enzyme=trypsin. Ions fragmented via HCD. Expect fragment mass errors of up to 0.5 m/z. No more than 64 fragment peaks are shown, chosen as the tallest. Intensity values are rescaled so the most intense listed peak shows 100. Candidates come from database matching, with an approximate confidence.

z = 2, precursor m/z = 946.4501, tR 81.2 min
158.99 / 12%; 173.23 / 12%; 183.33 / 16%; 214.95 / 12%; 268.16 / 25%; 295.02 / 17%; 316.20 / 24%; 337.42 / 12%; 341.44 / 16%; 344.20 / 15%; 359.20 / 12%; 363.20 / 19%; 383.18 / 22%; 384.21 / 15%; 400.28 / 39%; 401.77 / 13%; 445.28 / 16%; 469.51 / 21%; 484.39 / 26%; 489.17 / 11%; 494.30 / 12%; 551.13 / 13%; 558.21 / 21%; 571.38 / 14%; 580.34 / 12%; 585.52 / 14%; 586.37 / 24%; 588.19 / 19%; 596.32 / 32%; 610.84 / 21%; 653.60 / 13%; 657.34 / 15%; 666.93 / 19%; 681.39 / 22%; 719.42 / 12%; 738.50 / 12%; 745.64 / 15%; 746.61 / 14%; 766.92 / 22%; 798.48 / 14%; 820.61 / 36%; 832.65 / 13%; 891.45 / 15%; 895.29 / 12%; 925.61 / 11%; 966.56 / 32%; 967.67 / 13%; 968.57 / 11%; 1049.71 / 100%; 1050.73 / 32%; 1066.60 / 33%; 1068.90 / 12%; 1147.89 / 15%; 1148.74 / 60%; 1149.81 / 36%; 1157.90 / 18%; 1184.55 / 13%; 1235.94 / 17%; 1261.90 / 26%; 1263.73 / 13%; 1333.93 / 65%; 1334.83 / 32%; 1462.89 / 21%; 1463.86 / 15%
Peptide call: AGWDSNLVSAAYAGEPQR
Match confidence: confident, 99%
PTMs: none; Calculated monoisotopic mass: 1890.8860 Da; Matched intensity: 31%; Bond coverage: 9 of 17; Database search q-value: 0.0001; Protein match: Coenzyme Q-binding protein COQ10 START domain-containing protein (DR_1590, Q9RU06); Location: 31-48; Organism: Deinococcus radiodurans; Precursor neutral mass: 1890.886 Da
Ions assigned: y10 at 1049.71; y11 at 1148.74; y3 at 400.28; y11 13C at 1149.81; y7 at 820.61; y10 13C at 1050.73; y12 at 1261.90; y5 at 586.37; y14 at 1462.89; y14 13C at 1463.86; y6 at 657.34; y8 at 891.45